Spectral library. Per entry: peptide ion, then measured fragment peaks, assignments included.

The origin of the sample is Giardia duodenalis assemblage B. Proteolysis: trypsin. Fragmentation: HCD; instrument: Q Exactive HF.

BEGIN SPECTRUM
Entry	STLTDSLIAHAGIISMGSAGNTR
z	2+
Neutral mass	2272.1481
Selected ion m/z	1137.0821
160.297   32
175.119   111 y1
183.149   36
189.087   49 b2
201.124   43 SL internal
209.104   82 AH internal
215.140   59 TL internal
218.149   51
276.167   44 y2
284.159   106 b3-18
298.175   35
302.340   153
312.155   39
315.129   33
385.206   49 b4-18
386.167   55
399.187   63
403.222   39 b4
417.197   41 LTDS internal
447.231   75 y4
450.245   36
466.268   41
482.225   47
484.275   37
499.252   47
500.244   84
518.254   105 b5
530.284   53
551.251   44
563.332   41
569.258   126
587.267   134 b6-18
605.284   166 b6
629.293   34
662.320   234 y7
664.331   61
665.319   39
673.347   36
682.340   214
686.343   96 y14(2+)
690.368   87 a7
700.349   231 b7-18
718.357   186 b7
721.863   53 y15(2+)
722.354   53
748.353   34
771.391   35
778.406   66 y16(2+)
793.363   121 y8
795.416   65
813.434   89 b8-18
831.452   107 b8
834.944   41 b17(2+)
866.458   48
878.466   188
880.394   463 y9
884.470   91 b9-18
888.488   112
902.483   113 b9
978.531   88
986.495   62 y20(2+)
993.478   447 y10
1011.559   101
1012.540   37
1021.538   41 b10-18
1039.542   259 b10
1043.540   36
1082.574   45
1093.574   34 y22(2+)
1106.560   137 y11
1109.479   45
1110.576   321 b11
1115.564   45
1119.547   45
1128.092   202 precursor-18(2+)
1128.574   202 precursor-17(2+)
1163.583   785 y12
1167.606   113 b12
1234.620   910 y13
1252.689   54 a13
1265.068   35
1280.680   143 b13
1282.722   42
1283.734   45
1284.742   53
1288.694   121
1371.680   966 y14
1393.751   131 b14
1407.684   32
1425.698   34 y15-17
1442.715   1000 y15
1480.797   37 b15
1498.836   117
1499.857   38
1555.798   325 y16
1593.812   44 b16-18
1611.854   40 b16
1668.880   81 b17
1755.914   60 b18
1870.932   38 y19
END SPECTRUM
Conf.: 0.99

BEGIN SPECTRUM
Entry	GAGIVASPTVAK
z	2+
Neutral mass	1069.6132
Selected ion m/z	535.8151
84.045   48
84.082   51 immonium K-17
86.091   44
86.097   1000 immonium L/I
96.581   25
101.071   160 a2
101.416   30
102.055   30
110.072   33
120.081   50
129.066   110 b2
129.103   98 y1-18
136.076   147
141.493   24
143.081   64
143.118   457
147.113   81 y1
157.133   295
159.091   48
171.113   117
171.871   27
173.092   86
175.118   87
185.129   513
185.165   48
186.088   288 b3
201.087   142
211.143   45
211.267   25
213.158   35
218.150   104 y2
240.098   37
244.156   26
246.158   56
253.166   70
254.151   57
256.166   158
257.345   26
258.108   29
271.177   465 a4
271.210   57
272.124   54
272.171   31
280.166   33
285.155   74
298.173   32
299.060   160
299.172   214 b4
302.342   127
311.133   32
313.188   34
317.192   81
329.145   83
334.695   44
353.217   44
357.217   35
359.027   31
369.213   56 PTVA internal
370.244   78
385.206   39
388.230   279
398.234   33
400.177   52
415.036   47
438.233   74
456.244   48
472.443   29
487.299   253
515.320   192 y5
527.286   47
555.311   35
558.336   395
602.352   178 y6
655.371   39
669.368   49
673.388   450 y7
686.392   375
687.386   73
723.782   30
772.458   642 y8
773.449   105
815.433   209
886.472   281
957.501   94
END SPECTRUM
Conf.: 0.99

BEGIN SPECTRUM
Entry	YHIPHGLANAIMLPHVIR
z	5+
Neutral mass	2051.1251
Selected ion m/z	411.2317
143.118   69
147.113   101
157.133   138
159.113   63
166.061   163
169.134   148
172.115   225
175.119   260 y1
185.166   97
197.129   77
207.124   67 PH-28 internal
216.110   505
217.137   775 IM-28 internal
219.149   69
235.119   359 PH internal
245.132   194 IM internal
247.146   49
262.669   283 y4(2+)
273.135   76 a2
284.104   93
288.205   128 y2
301.129   536 b2
302.190   74
302.306   73
302.343   169
311.195   905 y5(2+)
324.666   69 b5(2+)
348.205   50 HIP internal
350.988   370
353.178   146 b6(2+)
353.675   79
387.273   359 y3
395.722   124
414.213   190 b3
433.256   121 y7(2+)
445.237   285 b8(2+)
482.818   51
488.263   88
502.258   506 b9(2+)
523.778   104
524.334   301 y4
537.780   204 b10(2+)
574.403   88
590.309   92 PHGLAN internal
621.384   1000 y5
635.280   136
661.335   99
721.462   59
END SPECTRUM
Conf.: 0.99